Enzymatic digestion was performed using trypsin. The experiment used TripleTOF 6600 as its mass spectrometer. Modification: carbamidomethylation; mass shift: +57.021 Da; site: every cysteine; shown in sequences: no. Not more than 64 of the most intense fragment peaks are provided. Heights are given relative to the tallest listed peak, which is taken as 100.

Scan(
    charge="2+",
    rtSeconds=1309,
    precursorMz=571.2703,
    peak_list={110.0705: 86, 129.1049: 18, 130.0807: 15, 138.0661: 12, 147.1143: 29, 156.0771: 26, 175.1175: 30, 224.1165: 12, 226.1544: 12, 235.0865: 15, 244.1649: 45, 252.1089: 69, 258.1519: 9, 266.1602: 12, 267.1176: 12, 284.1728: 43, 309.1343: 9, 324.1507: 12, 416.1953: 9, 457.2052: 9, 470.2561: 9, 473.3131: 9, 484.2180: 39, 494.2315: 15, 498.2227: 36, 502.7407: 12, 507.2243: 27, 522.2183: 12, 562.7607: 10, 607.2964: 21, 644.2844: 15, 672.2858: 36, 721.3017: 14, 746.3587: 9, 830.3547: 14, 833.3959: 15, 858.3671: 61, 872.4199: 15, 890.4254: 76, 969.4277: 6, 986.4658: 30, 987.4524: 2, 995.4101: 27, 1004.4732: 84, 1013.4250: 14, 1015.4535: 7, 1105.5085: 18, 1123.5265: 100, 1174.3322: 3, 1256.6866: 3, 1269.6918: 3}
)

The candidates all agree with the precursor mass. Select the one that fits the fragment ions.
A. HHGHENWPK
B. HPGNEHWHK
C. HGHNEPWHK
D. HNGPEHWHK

Answer: D
Match counts for b and y ions: 6 for A, 9 for B, 9 for C and 13 for D.

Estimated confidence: secure, 99%
Peaks accounted for:
m/z 110.0705: immonium H
m/z 147.1143: y1
m/z 224.1165: a2
m/z 235.0865: b2-NH3
m/z 252.1089: b2
m/z 266.1602: y2-H2O
m/z 284.1728: y2
m/z 309.1343: b3
m/z 470.2561: y3
m/z 494.2315: y8-NH3++
m/z 498.2227: b8++
m/z 502.7407: y8++
m/z 562.7607: p-NH3++
m/z 672.2858: b6
m/z 833.3959: y6
m/z 858.3671: b7
m/z 872.4199: y7-H2O
m/z 890.4254: y7
m/z 986.4658: y8-H2O
m/z 987.4524: y8-NH3
m/z 995.4101: b8
m/z 1004.4732: y8